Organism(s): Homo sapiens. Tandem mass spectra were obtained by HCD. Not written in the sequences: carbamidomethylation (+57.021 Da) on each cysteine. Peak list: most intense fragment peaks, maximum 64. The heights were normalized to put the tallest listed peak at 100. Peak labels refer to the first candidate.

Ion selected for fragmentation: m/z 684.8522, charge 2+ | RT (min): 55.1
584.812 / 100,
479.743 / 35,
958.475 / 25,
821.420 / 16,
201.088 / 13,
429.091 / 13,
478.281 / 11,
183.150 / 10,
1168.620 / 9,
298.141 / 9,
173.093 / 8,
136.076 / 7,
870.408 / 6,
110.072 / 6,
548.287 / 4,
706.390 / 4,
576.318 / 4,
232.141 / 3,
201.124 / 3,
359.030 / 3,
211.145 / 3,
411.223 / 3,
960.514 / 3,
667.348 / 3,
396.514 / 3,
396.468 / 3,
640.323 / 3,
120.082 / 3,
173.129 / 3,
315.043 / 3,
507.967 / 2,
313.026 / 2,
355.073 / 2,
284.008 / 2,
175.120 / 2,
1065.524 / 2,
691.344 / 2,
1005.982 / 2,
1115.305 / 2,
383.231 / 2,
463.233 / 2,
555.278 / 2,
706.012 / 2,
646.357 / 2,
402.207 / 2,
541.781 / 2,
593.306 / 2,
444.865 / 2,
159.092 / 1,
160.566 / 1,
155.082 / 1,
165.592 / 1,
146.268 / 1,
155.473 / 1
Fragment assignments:
175.12  y1 +R
232.14  y2 +G
478.28  y4 +FV
593.31  y5 +D
706.39  y6 +L
821.42  y7 +D
958.48  y8 +H
479.74  y8^2
1168.62  y10 +PI
584.81  y10^2
201.09  b2 +AE
298.14  b3 +P
411.22  b4 +I
548.29  b5 +H
402.21  y7-H2O^2
640.32  y11-H2O^2
173.09  a2
383.23  a4
183.15  internal PI-CO
211.15  internal PI
463.23  internal PIHD
576.32  internal PIHDL
691.34  internal PIHDLD
110.07  Imm-H
120.08  Imm-F
Possible sequences: {"AEPIHDLDFVGR": "99%"}
Modifications: none | Theoretical neutral mass: 1367.6834 Da | Error: +4.7 ppm | Matched intensity: 77% | Backbone bonds with an ion: 9 of 11 | Source protein: tRNA (guanine(26)-N(2))-dimethyltransferase (TRMT1, Q9NXH9) | Protein positions: 399-410 | Measured neutral mass: 1367.690 Da | Residues whose order the peaks leave open: A1-E2, F9-V10